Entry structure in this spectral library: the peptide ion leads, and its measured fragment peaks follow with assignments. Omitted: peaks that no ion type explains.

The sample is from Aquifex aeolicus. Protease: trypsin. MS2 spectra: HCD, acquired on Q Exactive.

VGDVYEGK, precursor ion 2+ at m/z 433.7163
peak(157.097, 16) = b2
peak(186.124, 5) = y2-H2O
peak(187.108, 7) = y2-NH3
peak(204.134, 28) = y2
peak(215.103, 3) = internal-DV
peak(244.129, 2) = a3
peak(265.118, 3) = internal-YE-CO
peak(272.124, 27) = b3
peak(293.113, 8) = internal-YE
peak(315.166, 16) = y3-H2O
peak(333.178, 18) = y3
peak(378.165, 3) = internal-DVY
peak(392.184, 2) = internal-VYE
peak(496.241, 32) = y4
peak(577.297, 2) = y5-H2O
peak(595.311, 20) = y5
peak(692.326, 2) = y6-H2O
peak(710.336, 27) = y6
peak(749.347, 4) = y7-H2O
peak(767.357, 100) = y7
Conf.: confident